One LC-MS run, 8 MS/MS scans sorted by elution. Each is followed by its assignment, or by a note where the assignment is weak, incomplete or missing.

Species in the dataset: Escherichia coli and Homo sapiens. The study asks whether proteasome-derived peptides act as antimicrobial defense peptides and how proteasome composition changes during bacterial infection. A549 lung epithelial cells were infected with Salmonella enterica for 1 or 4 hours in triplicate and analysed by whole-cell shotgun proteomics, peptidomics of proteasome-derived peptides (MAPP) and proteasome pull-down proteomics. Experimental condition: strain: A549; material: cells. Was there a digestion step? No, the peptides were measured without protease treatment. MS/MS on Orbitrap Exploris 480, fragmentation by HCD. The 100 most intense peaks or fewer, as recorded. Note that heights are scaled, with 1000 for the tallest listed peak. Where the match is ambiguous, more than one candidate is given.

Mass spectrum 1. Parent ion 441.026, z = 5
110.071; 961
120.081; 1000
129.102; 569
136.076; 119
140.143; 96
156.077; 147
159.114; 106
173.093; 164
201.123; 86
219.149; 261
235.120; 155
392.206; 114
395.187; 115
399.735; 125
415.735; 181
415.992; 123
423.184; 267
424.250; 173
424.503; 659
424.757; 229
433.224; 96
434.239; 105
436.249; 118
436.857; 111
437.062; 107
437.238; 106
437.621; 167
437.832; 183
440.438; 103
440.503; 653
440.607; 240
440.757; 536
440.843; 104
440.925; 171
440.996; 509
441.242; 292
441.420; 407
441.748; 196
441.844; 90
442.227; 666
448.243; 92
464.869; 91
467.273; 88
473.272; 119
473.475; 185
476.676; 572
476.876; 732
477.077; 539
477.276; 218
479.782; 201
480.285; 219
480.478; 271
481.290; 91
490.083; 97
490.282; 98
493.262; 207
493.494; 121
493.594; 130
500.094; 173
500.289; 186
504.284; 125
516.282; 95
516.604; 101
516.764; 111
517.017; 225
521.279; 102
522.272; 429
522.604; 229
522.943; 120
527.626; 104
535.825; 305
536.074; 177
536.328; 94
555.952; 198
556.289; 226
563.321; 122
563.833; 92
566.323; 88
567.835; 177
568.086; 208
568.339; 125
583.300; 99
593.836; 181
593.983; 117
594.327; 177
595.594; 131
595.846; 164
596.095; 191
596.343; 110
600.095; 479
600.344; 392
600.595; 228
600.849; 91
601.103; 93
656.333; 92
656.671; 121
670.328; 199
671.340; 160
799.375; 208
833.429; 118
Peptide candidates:
1. HPGMLTSGKRSHLESSSRPH [almost certain, 99%]
Fragment matches:
| m/z | ion |
|---|---|
| 156.08 | y1 |
| 583.30 | y5 |
| 670.33 | y6 |
| 799.38 | y7 |
| 493.26 | y13+++ |
| 522.27 | y14+++ |
| 833.43 | y15++ |
| 555.95 | y15+++ |
| 656.33 | y18+++ |
| 235.12 | b2 |
| 423.18 | b4 |
| 392.21 | y3-NH3 |
| 395.19 | a4 |
| 437.62 | prec-NH3^5 |
| 110.07 | imm. H |
| 493.59 | y13+++ 13C |
| 522.60 | y14+++ 13C |
| 522.94 | y14+++ 13C2 |
| 556.29 | y15+++ 13C |
| 656.67 | y18+++ 13C |

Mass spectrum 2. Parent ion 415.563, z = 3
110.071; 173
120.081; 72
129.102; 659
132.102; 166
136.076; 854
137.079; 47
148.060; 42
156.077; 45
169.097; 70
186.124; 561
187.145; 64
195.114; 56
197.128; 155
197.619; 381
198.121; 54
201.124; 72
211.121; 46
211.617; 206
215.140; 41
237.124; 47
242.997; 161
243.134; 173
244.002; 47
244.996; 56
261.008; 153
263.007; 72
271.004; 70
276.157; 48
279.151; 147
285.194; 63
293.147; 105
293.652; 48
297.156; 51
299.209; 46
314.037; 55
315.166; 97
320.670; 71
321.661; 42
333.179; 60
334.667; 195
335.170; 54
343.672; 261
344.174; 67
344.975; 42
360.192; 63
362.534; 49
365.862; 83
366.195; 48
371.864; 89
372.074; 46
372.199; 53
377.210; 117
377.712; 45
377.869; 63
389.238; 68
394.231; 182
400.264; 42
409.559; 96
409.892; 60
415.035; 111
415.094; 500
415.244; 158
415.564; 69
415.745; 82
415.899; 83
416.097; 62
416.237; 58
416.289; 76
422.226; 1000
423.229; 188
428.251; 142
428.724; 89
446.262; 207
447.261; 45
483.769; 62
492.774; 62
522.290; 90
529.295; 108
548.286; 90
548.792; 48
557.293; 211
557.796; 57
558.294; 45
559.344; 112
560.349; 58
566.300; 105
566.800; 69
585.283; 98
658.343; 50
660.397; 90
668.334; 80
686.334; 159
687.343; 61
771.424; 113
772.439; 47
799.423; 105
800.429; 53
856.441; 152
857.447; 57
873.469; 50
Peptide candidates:
1. ARGHYTIGKEI [almost certain, 99%]
Fragment matches:
| m/z | ion |
|---|---|
| 132.10 | y1 |
| 389.24 | y3 |
| 446.26 | y4 |
| 559.34 | y5 |
| 660.40 | y6 |
| 422.23 | b4 |
| 211.62 | b4++ |
| 585.28 | b5 |
| 293.15 | b5++ |
| 686.33 | b6 |
| 343.67 | b6++ |
| 799.42 | b7 |
| 856.44 | b8 |
| 428.72 | b8++ |
| 492.77 | b9++ |
| 557.29 | b10++ |
| 243.13 | y2-H2O |
| 428.25 | y4-H2O |
| 211.12 | b2-NH3 |
| 668.33 | b6-H2O |
| 334.67 | b6-H2O++ |
| 483.77 | b9-H2O++ |
| 548.29 | b10-H2O++ |
| 394.23 | a4 |
| 658.34 | a6 |
| 771.42 | a7 |
| 409.56 | prec-H2O+++ |
| 415.56 | prec+++ |
| 186.12 | internal GK |
| 187.15 | internal TI-CO |
| 197.13 | internal TI-H2O |
| 215.14 | internal TI |
| 297.16 | internal GKE-H2O |
| 299.21 | internal IGK |
| 315.17 | internal GKE |
| 110.07 | imm. H |
| 136.08 | imm. Y |
| 137.08 | imm. Y 13C |
| 293.65 | b5++ 13C |
| 335.17 | b6-H2O++ 13C |
| 344.17 | b6++ 13C |
| 409.89 | prec-H2O+++ 13C |
| 415.90 | prec+++ 13C |
| 416.24 | prec+++ 13C2 |
| 423.23 | b4 13C |
| 447.26 | y4 13C |
| 548.79 | b10-H2O++ 13C |
| 557.80 | b10++ 13C |
| 558.29 | b10++ 13C2 |
| 560.35 | y5 13C |
| 687.34 | b6 13C |
| 800.43 | b7 13C |
| 857.45 | b8 13C |

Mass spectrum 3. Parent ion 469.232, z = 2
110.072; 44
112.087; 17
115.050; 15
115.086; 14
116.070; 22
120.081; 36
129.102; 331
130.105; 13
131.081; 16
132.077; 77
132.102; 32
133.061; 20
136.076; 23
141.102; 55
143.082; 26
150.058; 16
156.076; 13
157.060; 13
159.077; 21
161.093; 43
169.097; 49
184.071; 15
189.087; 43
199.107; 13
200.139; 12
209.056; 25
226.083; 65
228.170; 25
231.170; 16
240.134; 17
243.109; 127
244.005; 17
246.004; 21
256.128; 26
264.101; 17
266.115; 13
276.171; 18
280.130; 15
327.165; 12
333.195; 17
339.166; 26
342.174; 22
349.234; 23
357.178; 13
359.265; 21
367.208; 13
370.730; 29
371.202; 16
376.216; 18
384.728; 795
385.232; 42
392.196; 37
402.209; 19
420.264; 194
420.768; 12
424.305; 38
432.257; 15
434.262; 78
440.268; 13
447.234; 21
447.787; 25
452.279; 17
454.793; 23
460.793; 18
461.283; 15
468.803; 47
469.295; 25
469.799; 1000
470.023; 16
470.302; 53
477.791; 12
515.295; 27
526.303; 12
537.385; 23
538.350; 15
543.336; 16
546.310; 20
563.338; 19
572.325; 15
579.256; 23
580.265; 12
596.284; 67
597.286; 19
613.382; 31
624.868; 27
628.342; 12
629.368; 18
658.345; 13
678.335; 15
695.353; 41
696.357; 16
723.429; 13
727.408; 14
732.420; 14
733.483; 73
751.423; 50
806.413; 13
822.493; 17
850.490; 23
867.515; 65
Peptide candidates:
1. NQVGFKNM [highly likely, 90%]
Fragment matches:
| m/z | ion |
|---|---|
| 150.06 | y1 |
| 264.10 | y2 |
| 392.20 | y3 |
| 596.28 | y5 |
| 695.35 | y6 |
| 243.11 | b2 |
| 342.17 | b3 |
| 579.26 | y5-NH3 |
| 678.34 | y6-NH3 |
| 226.08 | b2-NH3 |
| 120.08 | imm. F |
| 580.27 | y5-NH3 13C |
| 597.29 | y5 13C |
| 696.36 | y6 13C |

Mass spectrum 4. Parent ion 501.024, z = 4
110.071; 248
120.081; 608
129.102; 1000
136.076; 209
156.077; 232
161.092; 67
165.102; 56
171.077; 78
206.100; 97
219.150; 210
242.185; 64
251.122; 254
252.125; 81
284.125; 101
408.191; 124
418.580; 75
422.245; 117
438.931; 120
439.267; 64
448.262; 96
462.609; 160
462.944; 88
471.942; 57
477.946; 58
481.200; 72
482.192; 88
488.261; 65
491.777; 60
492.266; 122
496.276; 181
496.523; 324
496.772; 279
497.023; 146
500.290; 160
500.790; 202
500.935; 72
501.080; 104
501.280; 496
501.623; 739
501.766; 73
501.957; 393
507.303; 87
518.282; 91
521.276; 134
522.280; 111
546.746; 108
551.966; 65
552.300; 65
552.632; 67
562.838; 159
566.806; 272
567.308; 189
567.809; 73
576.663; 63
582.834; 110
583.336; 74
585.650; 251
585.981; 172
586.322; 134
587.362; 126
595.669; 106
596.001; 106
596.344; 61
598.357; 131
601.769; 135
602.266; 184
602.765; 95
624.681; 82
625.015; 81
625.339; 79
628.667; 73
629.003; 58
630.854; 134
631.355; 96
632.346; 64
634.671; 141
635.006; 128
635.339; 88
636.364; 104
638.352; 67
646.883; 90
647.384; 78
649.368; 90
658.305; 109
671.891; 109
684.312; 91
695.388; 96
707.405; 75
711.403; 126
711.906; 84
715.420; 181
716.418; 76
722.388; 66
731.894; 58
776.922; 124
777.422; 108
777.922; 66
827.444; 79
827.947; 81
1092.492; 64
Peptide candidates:
1. VFTTMEKAGAHLQGGAKRV [almost certain, 99%]
Fragment matches:
| m/z | ion |
|---|---|
| 587.36 | y6 |
| 715.42 | y7 |
| 582.83 | y12++ |
| 646.88 | y13++ |
| 711.40 | y14++ |
| 776.92 | y15++ |
| 518.28 | y15+++ |
| 827.44 | y16++ |
| 551.97 | y16+++ |
| 585.65 | y17+++ |
| 634.67 | y18+++ |
| 628.67 | b18+++ |
| 219.15 | a2 |
| 496.52 | prec-H2O++++ |
| 110.07 | imm. H |
| 120.08 | imm. F |
| 496.77 | prec-H2O++++ 13C |
| 497.02 | prec-H2O++++ 13C2 |
| 552.30 | y16+++ 13C |
| 552.63 | y16+++ 13C2 |
| 583.34 | y12++ 13C |
| 585.98 | y17+++ 13C |
| 629.00 | b18+++ 13C |
| 635.01 | y18+++ 13C |
| 635.34 | y18+++ 13C2 |
| 647.38 | y13++ 13C |
| 711.91 | y14++ 13C |
| 716.42 | y7 13C |
| 777.42 | y15++ 13C |
| 777.92 | y15++ 13C2 |
| 827.95 | y16++ 13C |

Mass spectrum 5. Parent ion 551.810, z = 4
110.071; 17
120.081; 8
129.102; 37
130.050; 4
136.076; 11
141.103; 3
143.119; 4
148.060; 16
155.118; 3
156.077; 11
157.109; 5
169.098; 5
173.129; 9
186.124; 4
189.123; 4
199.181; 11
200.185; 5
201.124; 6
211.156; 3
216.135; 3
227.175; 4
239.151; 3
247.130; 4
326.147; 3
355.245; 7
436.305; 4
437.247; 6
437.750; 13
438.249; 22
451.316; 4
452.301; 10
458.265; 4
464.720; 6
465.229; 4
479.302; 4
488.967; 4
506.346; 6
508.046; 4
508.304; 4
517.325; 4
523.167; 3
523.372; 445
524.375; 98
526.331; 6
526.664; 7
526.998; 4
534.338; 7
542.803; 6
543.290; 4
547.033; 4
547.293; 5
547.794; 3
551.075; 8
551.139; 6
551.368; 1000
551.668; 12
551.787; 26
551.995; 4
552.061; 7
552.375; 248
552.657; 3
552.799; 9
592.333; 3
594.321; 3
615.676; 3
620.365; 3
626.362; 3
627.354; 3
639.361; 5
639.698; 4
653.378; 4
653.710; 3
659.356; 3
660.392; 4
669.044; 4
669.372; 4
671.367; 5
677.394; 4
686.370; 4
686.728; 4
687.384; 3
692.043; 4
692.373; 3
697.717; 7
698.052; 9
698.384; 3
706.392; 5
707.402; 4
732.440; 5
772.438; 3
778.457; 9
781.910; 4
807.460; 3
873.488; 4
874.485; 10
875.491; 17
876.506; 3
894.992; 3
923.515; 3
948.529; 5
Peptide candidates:
1. LSSKLLTHHKDHFTKLAVE [about even, 60%]
2. none of these [about even, 40%]
Fragment matches:
| m/z | ion |
|---|---|
| 148.06 | y1 |
| 247.13 | y2 |
| 660.39 | y6 |
| 807.46 | y7 |
| 594.32 | y10++ |
| 781.91 | y13++ |
| 894.99 | y15++ |
| 697.72 | y18+++ |
| 201.12 | b2 |
| 653.38 | b17+++ |
| 130.05 | y1-H2O |
| 173.13 | a2 |
| 110.07 | imm. H |
| 120.08 | imm. F |
| 653.71 | b17+++ 13C |
| 698.05 | y18+++ 13C |
| 698.38 | y18+++ 13C2 |

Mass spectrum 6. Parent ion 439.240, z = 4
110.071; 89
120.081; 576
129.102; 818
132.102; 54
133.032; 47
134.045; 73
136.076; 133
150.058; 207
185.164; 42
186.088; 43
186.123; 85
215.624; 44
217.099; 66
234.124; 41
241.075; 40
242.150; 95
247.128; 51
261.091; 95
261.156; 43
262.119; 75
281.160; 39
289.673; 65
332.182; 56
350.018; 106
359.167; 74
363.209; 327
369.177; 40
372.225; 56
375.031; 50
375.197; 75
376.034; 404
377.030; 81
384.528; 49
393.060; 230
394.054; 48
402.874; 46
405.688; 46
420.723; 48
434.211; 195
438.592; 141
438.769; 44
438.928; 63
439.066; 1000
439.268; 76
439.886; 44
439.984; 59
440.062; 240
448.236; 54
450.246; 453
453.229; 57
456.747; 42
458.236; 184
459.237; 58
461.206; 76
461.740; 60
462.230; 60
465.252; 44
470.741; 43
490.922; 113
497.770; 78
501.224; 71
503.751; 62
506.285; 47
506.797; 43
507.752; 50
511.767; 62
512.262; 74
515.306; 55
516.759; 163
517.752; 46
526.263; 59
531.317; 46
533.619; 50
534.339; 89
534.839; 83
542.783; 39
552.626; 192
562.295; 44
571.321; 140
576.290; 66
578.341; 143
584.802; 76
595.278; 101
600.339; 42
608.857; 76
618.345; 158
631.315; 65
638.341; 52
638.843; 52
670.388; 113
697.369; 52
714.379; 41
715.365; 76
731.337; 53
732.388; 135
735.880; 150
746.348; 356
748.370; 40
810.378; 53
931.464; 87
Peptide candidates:
1. SRDVIVKVDQICHKN [highly likely, 90%]
Fragment matches:
| m/z | ion |
|---|---|
| 261.16 | y2 |
| 501.22 | y4 |
| 542.78 | y9++ |
| 359.17 | b3 |
| 458.24 | b4 |
| 571.32 | b5 |
| 670.39 | b6 |
| 506.80 | b9++ |
| 110.07 | imm. H |
| 459.24 | b4 13C |

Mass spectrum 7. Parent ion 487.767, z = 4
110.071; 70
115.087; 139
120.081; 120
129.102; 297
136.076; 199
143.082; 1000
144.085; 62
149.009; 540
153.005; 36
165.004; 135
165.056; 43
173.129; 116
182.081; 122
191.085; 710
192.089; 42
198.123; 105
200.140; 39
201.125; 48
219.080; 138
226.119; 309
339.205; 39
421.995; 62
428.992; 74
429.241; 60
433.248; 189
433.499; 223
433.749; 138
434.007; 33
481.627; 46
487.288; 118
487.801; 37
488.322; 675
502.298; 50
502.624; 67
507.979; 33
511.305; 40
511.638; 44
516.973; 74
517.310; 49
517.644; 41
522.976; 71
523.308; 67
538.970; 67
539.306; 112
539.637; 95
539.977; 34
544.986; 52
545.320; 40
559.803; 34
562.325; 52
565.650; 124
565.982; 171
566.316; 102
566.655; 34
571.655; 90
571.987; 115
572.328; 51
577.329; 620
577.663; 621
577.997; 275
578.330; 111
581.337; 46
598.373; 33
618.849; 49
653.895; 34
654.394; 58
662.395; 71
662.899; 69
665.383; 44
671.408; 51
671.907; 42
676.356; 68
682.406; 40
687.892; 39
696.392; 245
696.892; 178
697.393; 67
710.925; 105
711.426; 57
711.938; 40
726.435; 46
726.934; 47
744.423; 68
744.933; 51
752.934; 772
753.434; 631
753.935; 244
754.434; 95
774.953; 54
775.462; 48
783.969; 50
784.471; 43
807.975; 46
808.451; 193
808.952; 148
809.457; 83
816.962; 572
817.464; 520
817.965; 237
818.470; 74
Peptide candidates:
1. SMPQLGERSGVIRVKQY [highly likely, 90%]
Fragment matches:
| m/z | ion |
|---|---|
| 182.08 | y1 |
| 696.39 | y12++ |
| 752.93 | y13++ |
| 816.96 | y14++ |
| 577.33 | y15+++ |
| 433.25 | y15++++ |
| 219.08 | b2 |
| 744.42 | y13-NH3++ |
| 808.45 | y14-NH3++ |
| 191.09 | a2 |
| 339.21 | internal PQL |
| 136.08 | imm. Y |
| 192.09 | a2 13C |
| 433.50 | y15++++ 13C |
| 433.75 | y15++++ 13C2 |
| 577.66 | y15+++ 13C |
| 578.00 | y15+++ 13C2 |
| 578.33 | y15+++ 13C3 |
| 696.89 | y12++ 13C |
| 697.39 | y12++ 13C2 |
| 753.43 | y13++ 13C |
| 753.94 | y13++ 13C2 |
| 754.43 | y13++ 13C3 |
| 808.95 | y14-NH3++ 13C |
| 809.46 | y14-NH3++ 13C2 |
| 817.46 | y14++ 13C |
| 817.97 | y14++ 13C2 |
| 818.47 | y14++ 13C3 |

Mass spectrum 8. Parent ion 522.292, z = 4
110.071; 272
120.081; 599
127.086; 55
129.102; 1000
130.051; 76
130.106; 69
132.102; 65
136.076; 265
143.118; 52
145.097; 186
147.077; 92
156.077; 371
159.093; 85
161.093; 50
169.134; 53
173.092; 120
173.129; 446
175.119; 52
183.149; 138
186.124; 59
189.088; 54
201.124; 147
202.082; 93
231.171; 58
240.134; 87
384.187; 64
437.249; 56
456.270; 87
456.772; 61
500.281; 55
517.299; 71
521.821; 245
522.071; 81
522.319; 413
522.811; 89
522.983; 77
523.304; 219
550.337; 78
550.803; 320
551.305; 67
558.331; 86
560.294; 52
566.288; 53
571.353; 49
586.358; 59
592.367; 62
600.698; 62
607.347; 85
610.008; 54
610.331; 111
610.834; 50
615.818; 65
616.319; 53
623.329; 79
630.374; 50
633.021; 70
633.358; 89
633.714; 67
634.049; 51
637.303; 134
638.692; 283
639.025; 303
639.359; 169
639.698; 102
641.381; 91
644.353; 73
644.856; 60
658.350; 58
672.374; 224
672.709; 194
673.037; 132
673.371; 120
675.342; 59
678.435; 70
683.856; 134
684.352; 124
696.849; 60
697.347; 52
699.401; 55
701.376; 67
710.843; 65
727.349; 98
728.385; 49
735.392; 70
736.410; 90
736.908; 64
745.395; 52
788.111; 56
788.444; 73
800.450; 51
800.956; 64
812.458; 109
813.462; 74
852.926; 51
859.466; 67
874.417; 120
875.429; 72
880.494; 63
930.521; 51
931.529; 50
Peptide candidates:
1. ATSNLKKLVEKFGKEWAH [almost certain, 99%]
Fragment matches:
| m/z | ion |
|---|---|
| 156.08 | y1 |
| 727.35 | y6 |
| 874.42 | y7 |
| 566.29 | y9++ |
| 615.82 | y10++ |
| 736.41 | y12++ |
| 800.45 | y13++ |
| 638.69 | y16+++ |
| 672.37 | y17+++ |
| 173.09 | b2 |
| 930.52 | b16++ |
| 644.35 | b17+++ |
| 145.10 | a2 |
| 110.07 | imm. H |
| 120.08 | imm. F |
| 159.09 | imm. W |
| 616.32 | y10++ 13C |
| 639.03 | y16+++ 13C |
| 639.36 | y16+++ 13C2 |
| 639.70 | y16+++ 13C3 |
| 672.71 | y17+++ 13C |
| 673.04 | y17+++ 13C2 |
| 673.37 | y17+++ 13C3 |
| 736.91 | y12++ 13C |
| 800.96 | y13++ 13C |